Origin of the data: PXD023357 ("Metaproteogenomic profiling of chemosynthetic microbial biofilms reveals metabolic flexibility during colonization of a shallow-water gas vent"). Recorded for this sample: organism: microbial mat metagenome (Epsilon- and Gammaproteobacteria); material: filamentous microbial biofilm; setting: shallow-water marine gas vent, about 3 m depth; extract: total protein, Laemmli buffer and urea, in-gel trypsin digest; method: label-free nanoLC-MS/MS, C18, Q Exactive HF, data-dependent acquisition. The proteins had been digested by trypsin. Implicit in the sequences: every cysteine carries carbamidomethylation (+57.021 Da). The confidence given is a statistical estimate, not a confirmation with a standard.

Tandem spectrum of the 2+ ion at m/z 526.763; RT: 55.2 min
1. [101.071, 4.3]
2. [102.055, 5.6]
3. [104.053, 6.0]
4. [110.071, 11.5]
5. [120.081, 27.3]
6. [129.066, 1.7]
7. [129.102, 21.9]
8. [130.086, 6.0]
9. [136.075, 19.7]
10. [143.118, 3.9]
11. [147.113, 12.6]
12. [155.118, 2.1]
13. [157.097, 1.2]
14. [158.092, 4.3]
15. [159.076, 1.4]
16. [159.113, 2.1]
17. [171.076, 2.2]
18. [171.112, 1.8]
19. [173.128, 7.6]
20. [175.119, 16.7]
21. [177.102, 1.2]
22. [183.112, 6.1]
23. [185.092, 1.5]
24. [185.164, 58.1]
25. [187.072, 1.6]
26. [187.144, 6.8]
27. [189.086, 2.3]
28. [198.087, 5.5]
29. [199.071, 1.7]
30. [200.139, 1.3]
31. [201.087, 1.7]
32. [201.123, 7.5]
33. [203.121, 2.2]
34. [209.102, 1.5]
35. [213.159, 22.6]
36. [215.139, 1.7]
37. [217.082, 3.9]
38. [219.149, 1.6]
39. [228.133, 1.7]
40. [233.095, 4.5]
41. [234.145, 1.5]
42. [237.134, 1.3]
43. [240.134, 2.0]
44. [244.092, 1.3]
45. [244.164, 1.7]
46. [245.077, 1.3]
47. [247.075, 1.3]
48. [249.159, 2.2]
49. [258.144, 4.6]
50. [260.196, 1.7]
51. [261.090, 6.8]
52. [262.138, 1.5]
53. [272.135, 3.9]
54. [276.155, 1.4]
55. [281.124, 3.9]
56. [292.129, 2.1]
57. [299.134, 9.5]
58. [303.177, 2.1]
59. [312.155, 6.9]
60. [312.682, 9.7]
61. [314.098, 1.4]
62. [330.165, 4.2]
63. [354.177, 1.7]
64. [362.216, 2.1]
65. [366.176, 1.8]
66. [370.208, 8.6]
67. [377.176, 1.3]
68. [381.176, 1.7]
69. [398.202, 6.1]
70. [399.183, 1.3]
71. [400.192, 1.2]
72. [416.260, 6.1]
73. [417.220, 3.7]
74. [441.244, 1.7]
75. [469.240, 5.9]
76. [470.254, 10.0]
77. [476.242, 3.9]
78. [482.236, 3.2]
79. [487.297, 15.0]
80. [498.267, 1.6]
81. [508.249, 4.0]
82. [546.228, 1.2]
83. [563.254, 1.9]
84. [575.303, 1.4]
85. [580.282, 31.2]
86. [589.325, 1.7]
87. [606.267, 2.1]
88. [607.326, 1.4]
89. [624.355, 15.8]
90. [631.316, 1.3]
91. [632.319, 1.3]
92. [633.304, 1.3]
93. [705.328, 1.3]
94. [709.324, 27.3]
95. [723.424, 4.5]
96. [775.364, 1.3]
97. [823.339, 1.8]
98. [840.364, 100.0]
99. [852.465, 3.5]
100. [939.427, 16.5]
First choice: IVMEYQNR
Reliability: near certain, 99%
Also possible: none found
Modifications: none
Calculated mass: 1051.5121 Da
Cleavages seen: 6 of 7
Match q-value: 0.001
Observed mass: 1051.511 Da
Order not shown by the fragments: Q6-N7
Ions assigned: Q immonium at 101.071; E immonium at 102.055; M immonium at 104.053; Y immonium at 136.075; y1-NH3+ at 158.092; y1+ at 175.119; a2+ at 185.164; b2+ at 213.159; internal-ME-CO at 233.095; internal-ME at 261.090; y2-NH3+ at 272.135; internal-YQ at 292.129; y3-NH3+ at 400.192; y3+ at 417.220; y4-NH3+ at 563.254; y4+ at 580.282; y5+ at 709.324; y6-NH3+ at 823.339; y6+ at 840.364; y7+ at 939.427